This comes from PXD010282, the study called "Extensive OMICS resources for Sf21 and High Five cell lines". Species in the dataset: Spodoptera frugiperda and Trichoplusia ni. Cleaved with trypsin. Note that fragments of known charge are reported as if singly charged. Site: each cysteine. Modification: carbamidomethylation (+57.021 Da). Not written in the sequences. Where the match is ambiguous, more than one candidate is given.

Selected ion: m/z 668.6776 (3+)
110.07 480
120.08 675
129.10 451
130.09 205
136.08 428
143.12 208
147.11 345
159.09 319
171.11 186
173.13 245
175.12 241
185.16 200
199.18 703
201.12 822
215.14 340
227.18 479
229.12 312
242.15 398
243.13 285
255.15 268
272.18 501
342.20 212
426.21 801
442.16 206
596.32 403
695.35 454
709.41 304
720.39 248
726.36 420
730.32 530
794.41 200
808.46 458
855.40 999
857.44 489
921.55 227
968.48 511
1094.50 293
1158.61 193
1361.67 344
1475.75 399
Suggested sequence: WLQLTPNDDLIYTHFK
Chance of being right: 0.60
Competing matches: n/a
Assignments:
110.07 480 immonium H
120.08 675 immonium F
129.10 451 y1-H2O
130.09 205 y1-NH3
136.08 428 immonium Y
143.12 208 ?
147.11 345 y1
159.09 319 immonium W
171.11 186 ?
173.13 245 ?
175.12 241 ?
185.16 200 ?
199.18 703 ?
201.12 822 ?
215.14 340 ?
227.18 479 ?
229.12 312 ?
242.15 398 ?
243.13 285 ?
255.15 268 ?
272.18 501 a2
342.20 212 ?
426.21 801 ?
442.16 206 internal-PNDD
596.32 403 ?
695.35 454 y5
709.41 304 ?
720.39 248 ?
726.36 420 ?
730.32 530 ?
794.41 200 ?
808.46 458 ?
855.40 999 ?
857.44 489 ?
921.55 227 ?
968.48 511 b8
1094.50 293 ?
1158.61 193 ?
1361.67 344 ?
1475.75 399 ?